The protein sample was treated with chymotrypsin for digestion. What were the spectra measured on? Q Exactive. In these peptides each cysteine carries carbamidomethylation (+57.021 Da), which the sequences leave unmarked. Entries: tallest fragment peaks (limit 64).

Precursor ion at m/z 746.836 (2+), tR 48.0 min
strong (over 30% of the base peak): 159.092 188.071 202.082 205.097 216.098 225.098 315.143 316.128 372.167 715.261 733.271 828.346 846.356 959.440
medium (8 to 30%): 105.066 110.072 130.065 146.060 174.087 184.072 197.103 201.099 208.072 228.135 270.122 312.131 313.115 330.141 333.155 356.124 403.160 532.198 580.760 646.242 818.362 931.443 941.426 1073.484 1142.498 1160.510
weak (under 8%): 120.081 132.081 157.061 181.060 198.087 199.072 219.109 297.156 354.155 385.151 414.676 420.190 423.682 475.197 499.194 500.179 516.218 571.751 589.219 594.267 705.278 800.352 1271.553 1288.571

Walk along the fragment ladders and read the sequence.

The precursor's neutral mass is 1491.657 Da, given m/z 746.836 and charge 2+.

y series from the C-terminal end, starting value H2O + H+ (19.018):
y1 205.097: +186.079 = W
y2 333.155: +128.058 = Q
y3 420.190: +87.035 = S
Last y ion to whole peptide (MH+): 1072.47 = a stretch that the mass alone does not identify

Reading the b ions from the N-terminus, with a proton (1.007) as the start:
b2 225.098: +224.091 = tentatively H + S, order unknown
b3 372.167: +147.069 = F
b4 532.198: +160.031 = C(+57.02)
b5 589.219: +57.021 = G
b6 646.242: +57.023 = G
b7 733.271: +87.029 = S
b8 846.356: +113.085 = L/I
b9 959.440: +113.084 = L/I
b10 1073.484: +114.044 = N
b11 1160.510: +87.026 = S
b12 1288.571: +128.061 = Q
From the final b ion to the whole peptide (MH+ minus water): 186.08 = W

Sequence with mass gaps: <224.091>FCGGSLLNSQW. Leu and Ile weigh the same, so both are written L.

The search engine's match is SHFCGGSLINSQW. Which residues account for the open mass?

SH weighs 224.091, for the gap of 224.091.
Its calculated mass is 1491.656 Da, and the precursor gives 1491.657.

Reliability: 99%
Peak assignments: y1 +W (205.097), y2 +Q (333.155), y3 +S (420.190), b2 +SH (225.098), b3 +F (372.167), b4 +C (532.198), b5 +G (589.219), b6 +G (646.242), b7 +S (733.271), b8 +L (846.356), b8++ (423.682), b9 +I (959.440), b10 +N (1073.484), b11 +S (1160.510), b11++ (580.760), b12 +Q (1288.571), y2-H2O (315.143), y2-NH3 (316.128), y3-NH3 (403.160), y4-H2O (516.218), b3-H2O (354.155), b7-H2O (715.261), b8-H2O (828.346), b8-H2O++ (414.676), b9-H2O (941.426), b11-H2O (1142.498), b11-H2O++ (571.751), b12-NH3 (1271.553), a2 (197.103), a7 (705.278), a8 (818.362), a9 (931.443), int. NS-CO (174.087), int. NS-H2O (184.072), int. SQ-H2O (198.087), int. NS (202.082), int. SQ (216.098), int. IN (228.135), int. NSQ-H2O (312.131), int. NSQ (330.141), imm H (110.072), imm F (120.081), imm W (159.092)